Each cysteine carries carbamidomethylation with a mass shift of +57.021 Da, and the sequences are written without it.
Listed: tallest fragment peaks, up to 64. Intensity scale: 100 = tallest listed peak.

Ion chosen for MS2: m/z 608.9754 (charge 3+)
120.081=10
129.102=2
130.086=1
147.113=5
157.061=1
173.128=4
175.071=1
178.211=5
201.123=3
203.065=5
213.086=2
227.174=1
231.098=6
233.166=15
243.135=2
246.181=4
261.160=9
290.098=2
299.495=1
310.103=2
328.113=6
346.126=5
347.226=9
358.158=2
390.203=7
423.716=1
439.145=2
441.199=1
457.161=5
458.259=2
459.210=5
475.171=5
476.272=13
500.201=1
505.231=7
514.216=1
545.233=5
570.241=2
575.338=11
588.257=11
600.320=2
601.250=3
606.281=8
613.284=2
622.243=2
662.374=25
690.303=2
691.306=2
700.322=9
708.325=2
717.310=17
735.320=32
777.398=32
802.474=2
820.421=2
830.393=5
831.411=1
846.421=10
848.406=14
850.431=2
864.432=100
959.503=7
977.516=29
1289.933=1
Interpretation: FLEDTEILSDSVETVK, probability 99%
Chemical formula: C80H129N17O31
Precursor mass error: +0.2 ppm
Share of listed intensity explained: 85%
Cleavages seen: 14 of 15
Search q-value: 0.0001
Species: Trichoplusia ni
Observed mass: 1823.904 Da
Stretches of unproven order: F1-L2
Annotation: imm. F (120.081); y1-H2O (129.102); y1-NH3 (130.086); y1 (147.113); internal-LS-CO (173.128); internal-SD-CO (175.071); internal-LS (201.123); internal-SD (203.065); internal-TE-H2O (213.086); internal-IL (227.174); internal-TE (231.098); a2 (233.166); internal-LE (243.135); y2 (246.181); b2 (261.160); internal-SDS (290.098); internal-EDT-H2O (328.113); internal-EDT (346.126); y3 (347.226); internal-LED (358.158); b3 (390.203); y8-H2O²⁺ (423.716); y4-H2O (458.259); internal-LEDT (459.210); y4 (476.272); b4 (505.231); y5 (575.338); b5 (606.281); y6 (662.374); b6-H2O (717.310); b6 (735.320); y7 (777.398); b7-H2O (830.393); y8-H2O (846.421); b7 (848.406); y8 (864.432); y9-H2O (959.503); y9 (977.516)

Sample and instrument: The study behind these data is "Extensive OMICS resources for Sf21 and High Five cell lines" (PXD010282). Organisms in this study: Spodoptera frugiperda and Trichoplusia ni. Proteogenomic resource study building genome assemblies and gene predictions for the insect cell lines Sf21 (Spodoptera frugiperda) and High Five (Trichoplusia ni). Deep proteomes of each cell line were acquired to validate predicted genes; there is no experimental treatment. Experimental condition: strain: High Five; material: cells; extract: tryptic peptides, high pH reversed-phase prefractionated; method: MaxQuant Andromeda peak list, HCD FTMS. The peptides come from proteins digested with trypsin. Note that fragments of known charge are reported as if singly charged.